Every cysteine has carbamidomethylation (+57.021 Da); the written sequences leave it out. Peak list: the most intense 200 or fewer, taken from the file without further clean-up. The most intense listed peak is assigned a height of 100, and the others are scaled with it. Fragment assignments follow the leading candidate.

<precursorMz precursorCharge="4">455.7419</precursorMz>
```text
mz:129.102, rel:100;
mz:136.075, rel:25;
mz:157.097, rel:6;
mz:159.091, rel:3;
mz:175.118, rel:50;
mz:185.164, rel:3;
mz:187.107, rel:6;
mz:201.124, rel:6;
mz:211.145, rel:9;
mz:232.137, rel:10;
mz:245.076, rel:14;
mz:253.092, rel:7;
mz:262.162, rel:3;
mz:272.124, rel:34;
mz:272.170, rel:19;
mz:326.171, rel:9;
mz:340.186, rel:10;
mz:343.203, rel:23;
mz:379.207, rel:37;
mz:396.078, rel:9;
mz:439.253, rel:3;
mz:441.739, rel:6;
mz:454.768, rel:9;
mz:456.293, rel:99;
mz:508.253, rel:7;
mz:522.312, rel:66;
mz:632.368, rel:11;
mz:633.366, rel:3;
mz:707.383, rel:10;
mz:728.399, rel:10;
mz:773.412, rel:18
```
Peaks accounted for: 175.118 = y1+, 232.137 = y2+, 379.207 = y3+, 508.253 = y4+, 157.097 = b2+, 272.124 = b3+, 129.102 = a2+, 201.124 = int. SI
Putative peptide: VGDVIEEKIESIEFGR - 0.90
PTMs: none; Chemical formula: C80H130N20O28; Share of listed intensity explained: 40%; Backbone bonds with an ion: 6 of 15; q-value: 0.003; Protein: Transcription termination/antitermination protein NusA (nusA, Q88DV6); Protein positions: 91-106; Taxon: Pseudomonas putida; Order not shown by the fragments: V1-G2, V4-I12

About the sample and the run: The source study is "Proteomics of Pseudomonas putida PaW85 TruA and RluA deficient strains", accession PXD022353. The sample comes from Pseudomonas putida KT2440. Conditions of this sample: strain: PaW85 (KT2440 isogenic); material: whole cells; genotype: truA deletion; medium: M9 glucose + casamino acids; time: mid-log phase. Proteins were subjected to digestion with trypsin. The data come from LTQ Orbitrap XL.